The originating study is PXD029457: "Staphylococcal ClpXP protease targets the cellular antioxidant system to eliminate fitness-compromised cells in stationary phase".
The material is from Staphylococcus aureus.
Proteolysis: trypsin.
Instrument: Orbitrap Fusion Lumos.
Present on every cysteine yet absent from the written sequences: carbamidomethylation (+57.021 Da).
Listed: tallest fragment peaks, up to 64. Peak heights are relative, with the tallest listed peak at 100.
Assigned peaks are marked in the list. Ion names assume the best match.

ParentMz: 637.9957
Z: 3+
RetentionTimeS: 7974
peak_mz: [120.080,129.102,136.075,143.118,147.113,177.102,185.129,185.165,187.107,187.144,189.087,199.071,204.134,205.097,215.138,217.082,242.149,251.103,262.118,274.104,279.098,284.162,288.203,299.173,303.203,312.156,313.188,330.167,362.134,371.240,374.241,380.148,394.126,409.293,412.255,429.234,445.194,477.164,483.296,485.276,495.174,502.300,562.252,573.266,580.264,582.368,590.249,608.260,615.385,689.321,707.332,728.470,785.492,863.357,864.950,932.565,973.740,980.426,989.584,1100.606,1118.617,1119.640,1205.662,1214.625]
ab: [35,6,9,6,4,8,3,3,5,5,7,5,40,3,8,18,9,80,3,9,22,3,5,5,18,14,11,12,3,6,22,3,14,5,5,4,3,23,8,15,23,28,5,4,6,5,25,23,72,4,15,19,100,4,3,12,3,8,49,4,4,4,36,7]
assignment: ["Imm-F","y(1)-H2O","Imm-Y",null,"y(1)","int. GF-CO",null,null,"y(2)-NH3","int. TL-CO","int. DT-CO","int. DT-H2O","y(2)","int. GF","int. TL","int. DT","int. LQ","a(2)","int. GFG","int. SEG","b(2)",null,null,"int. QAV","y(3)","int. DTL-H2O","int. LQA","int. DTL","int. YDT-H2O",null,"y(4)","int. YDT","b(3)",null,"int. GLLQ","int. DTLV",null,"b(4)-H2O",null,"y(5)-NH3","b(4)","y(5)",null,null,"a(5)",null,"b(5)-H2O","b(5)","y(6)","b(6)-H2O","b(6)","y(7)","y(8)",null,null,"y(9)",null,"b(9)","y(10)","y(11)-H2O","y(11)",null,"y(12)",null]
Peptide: DYDTLVSEGFGLLQAVGK (prob. 0.50) or DYDTIVSEGFGLLQAVGK (prob. 0.50)